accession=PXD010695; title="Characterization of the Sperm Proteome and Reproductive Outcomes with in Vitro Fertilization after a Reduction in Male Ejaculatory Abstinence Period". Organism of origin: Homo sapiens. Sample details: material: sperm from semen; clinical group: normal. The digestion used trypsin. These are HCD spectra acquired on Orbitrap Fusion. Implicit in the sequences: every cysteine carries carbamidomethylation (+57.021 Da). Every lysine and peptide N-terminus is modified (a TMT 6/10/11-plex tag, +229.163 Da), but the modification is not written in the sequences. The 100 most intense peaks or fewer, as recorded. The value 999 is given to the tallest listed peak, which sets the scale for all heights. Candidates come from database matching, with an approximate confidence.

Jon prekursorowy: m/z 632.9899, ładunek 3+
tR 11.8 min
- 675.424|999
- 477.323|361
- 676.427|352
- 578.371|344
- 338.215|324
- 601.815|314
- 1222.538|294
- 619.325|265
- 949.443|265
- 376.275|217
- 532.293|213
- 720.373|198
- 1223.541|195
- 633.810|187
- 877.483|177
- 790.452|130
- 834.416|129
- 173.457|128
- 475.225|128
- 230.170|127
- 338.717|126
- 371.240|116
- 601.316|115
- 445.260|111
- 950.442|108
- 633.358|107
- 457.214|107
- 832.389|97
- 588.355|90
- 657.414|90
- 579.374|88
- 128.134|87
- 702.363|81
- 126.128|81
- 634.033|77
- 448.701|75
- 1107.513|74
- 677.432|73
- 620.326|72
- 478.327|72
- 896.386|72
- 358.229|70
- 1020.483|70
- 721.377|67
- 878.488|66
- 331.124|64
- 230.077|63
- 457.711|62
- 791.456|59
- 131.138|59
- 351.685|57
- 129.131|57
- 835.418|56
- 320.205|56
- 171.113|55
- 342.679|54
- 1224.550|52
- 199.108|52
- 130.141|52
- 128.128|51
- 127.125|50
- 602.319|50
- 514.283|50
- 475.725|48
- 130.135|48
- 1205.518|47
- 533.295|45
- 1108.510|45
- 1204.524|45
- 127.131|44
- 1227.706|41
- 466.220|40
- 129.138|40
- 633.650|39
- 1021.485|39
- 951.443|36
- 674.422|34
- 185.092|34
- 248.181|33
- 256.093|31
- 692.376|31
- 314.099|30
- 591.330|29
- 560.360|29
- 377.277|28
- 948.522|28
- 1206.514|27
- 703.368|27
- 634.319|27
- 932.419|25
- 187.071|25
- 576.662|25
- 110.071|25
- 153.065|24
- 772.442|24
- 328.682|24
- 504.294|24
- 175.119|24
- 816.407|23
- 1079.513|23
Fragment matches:
ion	m/z
y1	376.275
y2	477.323
y3	578.371
y4	675.424
y4^2	338.215
y5	790.452
y6	877.483
y7	948.522
b2	358.229
b3	445.260
b4	532.293
b5	619.325
b6	720.373
b7	834.416
b8	949.443
b9	1020.483
b10	1107.513
b11	1222.538
y3-18	560.360
y4-18	657.414
y5-18	772.442
b4-18	514.283
b5-18	601.316
b6-18	702.363
b7-18	816.407
b8-17	932.419
b11-18	1204.524
b11-17	1205.518
a5	591.330
a6	692.376
a10	1079.513
internal PT-28	171.113
internal DA	187.071
internal PT	199.108
internal ND	230.077
internal TND	331.124
intact tag	230.170
reporter ion	126.128
reporter ion	127.125
reporter ion	127.131
reporter ion	128.128
reporter ion	128.134
reporter ion	129.131
reporter ion	129.138
reporter ion	130.135
reporter ion	130.141
reporter ion	131.138
y4^2+i	338.717
y1+i	377.277
y2+i	478.327
b4+i	533.295
y3+i	579.374
b5-18+i	602.319
b5+i	620.326
y4+i	676.427
y4+2i	677.432
b6-18+i	703.368
b6+i	721.377
y5+i	791.456
b7+i	835.418
y6+i	878.488
b8+i	950.442
b8+2i	951.443
b9+i	1021.485
b10+i	1108.510
b11-17+i	1206.514
b11+i	1223.541
b11+2i	1224.550
Putative peptide: GASSSTNDASDPTTK
Conf.: 99%
Modifications: only the fixed ones | Calculated monoisotopic mass: 1895.9478 Da | Share of listed intensity explained: 77% | Backbone bonds with an ion: 13 of 14 | Precursor neutral mass: 1895.948 Da | Order not fixed by the main ion series: G1-A2